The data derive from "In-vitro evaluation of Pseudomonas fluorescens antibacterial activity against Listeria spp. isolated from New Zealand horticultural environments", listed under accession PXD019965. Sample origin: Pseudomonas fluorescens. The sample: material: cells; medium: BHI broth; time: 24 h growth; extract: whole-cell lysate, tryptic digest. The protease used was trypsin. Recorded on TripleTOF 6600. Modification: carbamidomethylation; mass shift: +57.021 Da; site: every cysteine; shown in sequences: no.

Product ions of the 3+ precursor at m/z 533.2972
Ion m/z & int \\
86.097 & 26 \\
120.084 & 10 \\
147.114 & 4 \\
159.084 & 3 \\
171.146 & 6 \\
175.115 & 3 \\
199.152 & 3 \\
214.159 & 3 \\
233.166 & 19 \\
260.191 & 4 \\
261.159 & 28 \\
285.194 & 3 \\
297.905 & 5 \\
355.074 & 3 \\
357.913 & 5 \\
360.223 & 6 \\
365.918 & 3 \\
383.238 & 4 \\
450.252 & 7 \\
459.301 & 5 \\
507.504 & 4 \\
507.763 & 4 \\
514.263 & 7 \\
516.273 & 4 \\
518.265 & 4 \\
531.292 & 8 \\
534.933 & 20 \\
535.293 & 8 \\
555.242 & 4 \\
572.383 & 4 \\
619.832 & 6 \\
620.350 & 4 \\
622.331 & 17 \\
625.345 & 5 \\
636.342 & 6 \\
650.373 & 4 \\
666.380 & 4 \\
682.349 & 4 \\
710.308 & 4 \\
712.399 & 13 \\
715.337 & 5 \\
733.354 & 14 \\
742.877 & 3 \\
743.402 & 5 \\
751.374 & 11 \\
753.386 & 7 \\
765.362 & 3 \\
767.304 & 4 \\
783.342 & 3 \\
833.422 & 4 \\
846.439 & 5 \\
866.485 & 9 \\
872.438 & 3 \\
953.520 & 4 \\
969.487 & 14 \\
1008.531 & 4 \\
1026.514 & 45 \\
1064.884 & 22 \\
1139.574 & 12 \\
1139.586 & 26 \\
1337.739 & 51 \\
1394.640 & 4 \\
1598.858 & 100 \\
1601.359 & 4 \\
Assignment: LFVVIGPCSIHDLK
ID confidence: leaning
Close rivals: LFVVIGPCSIHDIK, doubtful
Peak identities for the first candidate:
ion	m/z
y12	1337.739
y9	1026.514
b2	261.159
imm L/I	86.097
y10	1139.586
a2	233.166
y8	969.487
y6	712.399
y11 2+	619.832
b3	360.223
b4	459.301
b5	572.383
y1	147.114
y7	872.438